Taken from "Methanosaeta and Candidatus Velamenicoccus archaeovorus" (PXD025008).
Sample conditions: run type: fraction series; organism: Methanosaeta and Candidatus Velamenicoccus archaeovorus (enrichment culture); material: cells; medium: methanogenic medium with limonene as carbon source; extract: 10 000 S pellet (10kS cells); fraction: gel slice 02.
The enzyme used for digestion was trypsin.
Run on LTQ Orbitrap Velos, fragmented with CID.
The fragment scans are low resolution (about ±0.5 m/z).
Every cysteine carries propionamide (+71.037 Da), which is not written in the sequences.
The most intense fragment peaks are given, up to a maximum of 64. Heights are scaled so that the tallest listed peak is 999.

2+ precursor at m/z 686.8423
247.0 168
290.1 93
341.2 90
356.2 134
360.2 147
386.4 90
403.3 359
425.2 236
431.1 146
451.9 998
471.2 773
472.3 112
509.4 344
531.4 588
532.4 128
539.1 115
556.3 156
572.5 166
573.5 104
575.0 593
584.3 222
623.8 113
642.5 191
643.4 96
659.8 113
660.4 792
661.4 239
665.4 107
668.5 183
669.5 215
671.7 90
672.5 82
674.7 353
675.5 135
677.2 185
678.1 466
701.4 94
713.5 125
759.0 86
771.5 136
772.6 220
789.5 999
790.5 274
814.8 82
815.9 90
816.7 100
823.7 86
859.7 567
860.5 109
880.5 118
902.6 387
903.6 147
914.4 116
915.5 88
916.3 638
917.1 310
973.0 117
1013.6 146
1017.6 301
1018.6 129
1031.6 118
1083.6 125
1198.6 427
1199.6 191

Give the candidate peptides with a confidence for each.
[-17.0265]-QIMDLEEKLDR
ID confidence: 99%

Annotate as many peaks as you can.
ion	m/z
y6	789.5
y7(2+)	451.9
y5	660.4
b4	471.2
y9(2+)	575.0
y4	531.4
p-H2O(2+)	678.1
b10	1198.6
y7	902.6
y3	403.3
y8(2+)	509.4
y8	1017.6
y6 iso1	790.5
y5 iso1	661.4
b5	584.3
b10 iso1	1199.6
a5	556.3
y7 iso1	903.6
b3	356.2
y8 iso1	1018.6
y4 iso1	532.4
b6	713.5
b9	1083.6
b4 iso1	472.3
y2	290.1

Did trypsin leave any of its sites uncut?
The count is 1, after K8.

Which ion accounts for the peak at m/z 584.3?
mz=584.3; ion=b5; description=the first 5 residues (QIMDL), charge 1+

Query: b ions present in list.
b3, b4, b5, b6, b9 and b10.

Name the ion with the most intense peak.
m/z 789.5 represents y6, namely the last 6 residues (EEKLDR), charge 1+.